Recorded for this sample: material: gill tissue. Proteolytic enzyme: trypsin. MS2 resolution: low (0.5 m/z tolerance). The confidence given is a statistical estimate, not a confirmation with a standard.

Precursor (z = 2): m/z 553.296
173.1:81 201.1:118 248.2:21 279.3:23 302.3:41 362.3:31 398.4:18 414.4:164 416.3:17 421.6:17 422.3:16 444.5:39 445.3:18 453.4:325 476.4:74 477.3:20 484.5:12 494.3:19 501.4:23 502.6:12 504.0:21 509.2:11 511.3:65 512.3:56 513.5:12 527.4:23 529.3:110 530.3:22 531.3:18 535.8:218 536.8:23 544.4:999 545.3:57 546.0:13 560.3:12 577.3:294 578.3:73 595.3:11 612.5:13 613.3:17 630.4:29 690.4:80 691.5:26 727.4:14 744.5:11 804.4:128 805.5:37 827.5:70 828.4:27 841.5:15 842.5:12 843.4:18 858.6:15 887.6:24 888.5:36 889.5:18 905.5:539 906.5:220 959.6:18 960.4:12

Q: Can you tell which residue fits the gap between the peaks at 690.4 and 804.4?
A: Here the gap is 114.0, a match for asparagine (N) with its residue mass of 114.0.

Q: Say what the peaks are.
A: {"y2": 248.2, "y3": 362.3, "y4": 476.4, "y5": 577.3, "y6": 690.4, "y7": 804.4, "y8": 905.5, "y8++": 453.4, "b2": 201.1, "b3": 302.3, "b5": 529.3, "b6": 630.4, "y8-H2O": 887.6, "y8-NH3": 888.5, "b5-H2O": 511.3, "a2": 173.1, "a5": 501.4, "precursor-H2O++": 544.4, "y4 13C": 477.3, "b5 13C": 530.3, "y5 13C": 578.3, "y6 13C": 691.5, "y7 13C": 805.5, "y8-NH3 13C": 889.5, "y8 13C": 906.5}

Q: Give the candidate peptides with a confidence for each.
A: TVTNLTNNTK
Match probability: 0.99

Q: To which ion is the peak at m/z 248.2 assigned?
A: The m/z 248.2 peak is y2, meaning the last 2 residues (TK), charge 1+.

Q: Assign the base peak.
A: At m/z 544.4 the ion is precursor-H2O++, which denotes the whole peptide after loss of water.